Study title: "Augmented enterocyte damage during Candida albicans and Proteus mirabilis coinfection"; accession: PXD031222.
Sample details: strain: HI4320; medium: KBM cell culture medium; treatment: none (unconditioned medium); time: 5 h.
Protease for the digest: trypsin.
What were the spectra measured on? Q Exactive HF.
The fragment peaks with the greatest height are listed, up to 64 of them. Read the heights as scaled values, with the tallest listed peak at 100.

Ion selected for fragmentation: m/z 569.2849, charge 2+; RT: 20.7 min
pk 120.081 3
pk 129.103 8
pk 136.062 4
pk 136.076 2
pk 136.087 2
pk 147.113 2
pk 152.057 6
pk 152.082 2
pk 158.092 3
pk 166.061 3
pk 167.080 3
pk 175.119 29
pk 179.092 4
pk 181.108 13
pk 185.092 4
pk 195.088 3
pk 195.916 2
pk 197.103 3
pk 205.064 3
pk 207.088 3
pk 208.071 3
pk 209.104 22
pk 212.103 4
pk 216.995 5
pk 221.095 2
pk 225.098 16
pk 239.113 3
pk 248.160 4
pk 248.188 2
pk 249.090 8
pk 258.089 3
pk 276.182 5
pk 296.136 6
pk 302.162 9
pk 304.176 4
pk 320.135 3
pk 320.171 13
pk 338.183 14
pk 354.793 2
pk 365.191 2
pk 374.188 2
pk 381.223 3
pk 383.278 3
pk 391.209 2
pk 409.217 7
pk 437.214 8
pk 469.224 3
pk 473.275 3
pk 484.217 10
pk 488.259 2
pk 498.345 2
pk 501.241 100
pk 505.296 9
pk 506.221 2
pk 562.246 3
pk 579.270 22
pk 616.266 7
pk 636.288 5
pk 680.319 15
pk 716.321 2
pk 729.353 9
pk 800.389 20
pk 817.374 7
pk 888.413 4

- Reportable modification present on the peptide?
  Modifications to report: none.

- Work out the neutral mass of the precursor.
  Using (m/z − 1.00728) × 2, the mass is 1136.555 Da.

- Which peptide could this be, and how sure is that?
  LSHALDPNDR
Probability correct: 0.99

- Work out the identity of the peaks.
  158.092 y1-NH3 | 175.119 y1 | 181.108 internal HA-CO | 197.103 internal SH-CO | 207.088 internal SH-H2O | 209.104 internal HA | 212.103 internal PN | 225.098 internal SH | 296.136 internal SHA | 320.171 b3-H2O | 338.183 b3 | 381.223 a4 | 391.209 b4-H2O | 409.217 b4 | 437.214 internal HALD | 469.224 y8++ | 484.217 y4-NH3 | 501.241 y4 | 616.266 y5 | 729.353 y6 | 800.389 y7
Probable second peptide in the scan: M(+15.99)TAHTPC(+57.02)FR [z=2] - 249.090 b2 | 579.270 y4 | 680.319 y5 | 817.374 y6 | 888.413 y7